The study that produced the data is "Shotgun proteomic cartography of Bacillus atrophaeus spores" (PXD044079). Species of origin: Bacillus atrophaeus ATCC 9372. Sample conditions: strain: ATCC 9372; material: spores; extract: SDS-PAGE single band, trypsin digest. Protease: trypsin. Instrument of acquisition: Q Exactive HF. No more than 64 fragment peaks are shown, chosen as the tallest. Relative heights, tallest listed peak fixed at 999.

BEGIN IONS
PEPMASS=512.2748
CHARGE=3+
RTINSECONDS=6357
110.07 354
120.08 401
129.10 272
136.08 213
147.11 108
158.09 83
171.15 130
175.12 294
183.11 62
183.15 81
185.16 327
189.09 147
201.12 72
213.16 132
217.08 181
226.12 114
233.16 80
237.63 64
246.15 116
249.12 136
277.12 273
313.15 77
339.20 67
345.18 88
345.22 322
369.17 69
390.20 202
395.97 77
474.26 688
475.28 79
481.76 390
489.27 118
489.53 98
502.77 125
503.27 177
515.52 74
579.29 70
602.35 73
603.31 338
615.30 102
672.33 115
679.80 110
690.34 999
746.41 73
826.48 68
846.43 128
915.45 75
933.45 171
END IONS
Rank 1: VLFEISGVSEEVAR [0.99]
Mods: none; Formula: C68H111N17O23; Theoretical neutral mass: 1533.8039 Da; Mass error: -0.8 ppm; Source protein: Large ribosomal subunit protein uL16 (rplP, A0ABN3ZGY1); Organism: Bacillus atrophaeus; Precursor neutral mass: 1533.803 Da
Matched peaks: y6 at 690.34, y4 at 474.26, Imm-F at 120.08, y5 at 603.31, a2 at 185.16, y3 at 345.22, y1 at 175.12, internal FE at 277.12, internal LFE at 390.20, internal SE at 217.08, y9 at 933.45, internal SE-CO at 189.09, internal FE-CO at 249.12, b2 at 213.16, y8 at 846.43, b4 at 489.27, y2 at 246.15, y6-H2O at 672.33, y1-NH3 at 158.09, y9-H2O at 915.45, b5 at 602.35, b7 at 746.41, internal IS at 201.12, y11-H2O++ at 579.29, y4++ at 237.63, internal IS-H2O at 183.11